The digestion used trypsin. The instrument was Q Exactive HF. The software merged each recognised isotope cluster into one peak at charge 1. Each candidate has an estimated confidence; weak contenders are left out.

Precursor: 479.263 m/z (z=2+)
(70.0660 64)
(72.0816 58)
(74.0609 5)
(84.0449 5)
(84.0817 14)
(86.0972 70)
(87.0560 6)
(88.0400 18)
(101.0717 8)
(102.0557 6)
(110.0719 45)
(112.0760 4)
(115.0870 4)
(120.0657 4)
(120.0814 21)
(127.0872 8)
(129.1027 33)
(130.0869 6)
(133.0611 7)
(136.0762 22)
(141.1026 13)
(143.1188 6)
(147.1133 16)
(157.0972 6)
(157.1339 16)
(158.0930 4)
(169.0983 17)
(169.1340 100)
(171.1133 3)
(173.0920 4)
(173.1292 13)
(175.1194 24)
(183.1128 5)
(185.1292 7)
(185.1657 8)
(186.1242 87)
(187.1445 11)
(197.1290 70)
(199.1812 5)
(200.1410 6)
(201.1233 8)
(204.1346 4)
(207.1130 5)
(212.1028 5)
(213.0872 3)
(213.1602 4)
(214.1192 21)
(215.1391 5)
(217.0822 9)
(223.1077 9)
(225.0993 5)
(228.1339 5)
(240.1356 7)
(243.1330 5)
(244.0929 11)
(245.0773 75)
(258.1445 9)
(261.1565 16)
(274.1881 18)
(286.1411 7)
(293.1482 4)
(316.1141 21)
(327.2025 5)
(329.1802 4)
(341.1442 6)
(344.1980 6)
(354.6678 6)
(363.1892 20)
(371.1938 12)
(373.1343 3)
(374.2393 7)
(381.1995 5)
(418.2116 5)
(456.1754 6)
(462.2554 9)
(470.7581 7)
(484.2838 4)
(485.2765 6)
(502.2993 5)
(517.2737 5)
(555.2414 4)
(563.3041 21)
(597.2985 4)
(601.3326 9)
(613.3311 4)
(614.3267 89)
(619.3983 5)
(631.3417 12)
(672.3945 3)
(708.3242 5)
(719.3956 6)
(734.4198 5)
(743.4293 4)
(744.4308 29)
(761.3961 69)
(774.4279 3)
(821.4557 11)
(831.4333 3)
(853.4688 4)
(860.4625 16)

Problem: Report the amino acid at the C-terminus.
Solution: Arginine [R].

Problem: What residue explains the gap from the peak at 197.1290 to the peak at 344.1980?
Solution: Subtraction gives 147.0690, which matches the residue mass of phenylalanine (F) (147.0684).

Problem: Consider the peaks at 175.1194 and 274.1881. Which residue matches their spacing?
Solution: The residue matching the gap of 99.0687 is valine (V), residue mass 99.0684.

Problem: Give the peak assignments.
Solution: 175.1194 y1 +R | 274.1881 y2 +V | 517.2737 y4 +NE | 614.3267 y5 +P | 761.3961 y6 +F | 381.1995 y6(2+) | 860.4625 y7 +V | 197.1290 b2 +PV | 344.1980 b3 +F | 158.0930 y1-17 | 597.2985 y5-17 | 169.1340 a2 | 341.1442 PNE internal | 70.0660 immonium P | 72.0816 immonium V | 84.0449 immonium E-18 | 87.0560 immonium N | 102.0557 immonium E | 120.0814 immonium F

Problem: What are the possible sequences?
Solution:
1. PVFPNEVR (confidence 0.99)

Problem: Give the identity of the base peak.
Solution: The identity of the m/z 169.1340 peak is a2: the first 2 residues (PV), charge 1+, minus CO.

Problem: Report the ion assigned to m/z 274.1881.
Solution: m/z: 274.1881 | Ion: y2 | Description: the last 2 residues (VR), charge 1+

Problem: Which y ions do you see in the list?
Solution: y1, y2, y4, y5, y6 and y7.

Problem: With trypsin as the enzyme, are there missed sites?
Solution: None present.